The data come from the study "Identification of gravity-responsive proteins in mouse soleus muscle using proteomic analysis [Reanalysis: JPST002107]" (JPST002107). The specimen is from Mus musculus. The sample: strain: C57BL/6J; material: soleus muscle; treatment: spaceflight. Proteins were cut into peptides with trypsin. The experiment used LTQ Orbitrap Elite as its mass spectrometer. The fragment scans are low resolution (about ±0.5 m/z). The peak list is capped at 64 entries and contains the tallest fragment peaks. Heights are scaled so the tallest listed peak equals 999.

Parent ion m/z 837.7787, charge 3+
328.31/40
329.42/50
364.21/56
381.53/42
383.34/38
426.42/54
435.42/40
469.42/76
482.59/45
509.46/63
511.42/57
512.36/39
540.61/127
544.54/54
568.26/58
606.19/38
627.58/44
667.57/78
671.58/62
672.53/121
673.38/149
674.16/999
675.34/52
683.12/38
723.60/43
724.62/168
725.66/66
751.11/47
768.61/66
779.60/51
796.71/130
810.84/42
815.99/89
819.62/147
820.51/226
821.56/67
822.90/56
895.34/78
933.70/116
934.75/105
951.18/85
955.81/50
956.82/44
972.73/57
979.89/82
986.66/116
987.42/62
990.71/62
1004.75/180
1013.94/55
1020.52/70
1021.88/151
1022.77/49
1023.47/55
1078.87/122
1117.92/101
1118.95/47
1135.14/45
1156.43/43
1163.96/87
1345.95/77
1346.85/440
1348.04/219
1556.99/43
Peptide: K(+57.02)GLIAAIC(+57.02)AGPTALLAHEVGFGC(+57.02)K, probability 0.50; (+57.02)-KGLIAAIC(+57.02)AGPTALLAHEVGFGC(+57.02)K, probability 0.35
Too few site-determining ions to place the modification firmly.
From protein: Parkinson disease protein 7 homolog (Park7, Q99LX0) | Position in protein: 99-122 | Precursor neutral mass: 2510.314 Da
Assigned peaks, assuming the first: 1004.75 -> y9, 724.62 -> b7, 796.71 -> y7, 540.61 -> b5, 1078.87 -> y21^2+, 986.66 -> y19^2+ or y9-18, 933.70 -> y8, 1117.92 -> y10, 1163.96 -> y23^2+, 951.18 -> y18^2+, 667.57 -> y6, 469.42 -> b4, 725.66 -> b7 M+1, 511.42 -> y4, 972.73 -> b19^2+, 364.21 -> y3, 955.81 -> b9, 1118.95 -> y10 M+1, 1556.99 -> y15, 606.19 -> b12^2+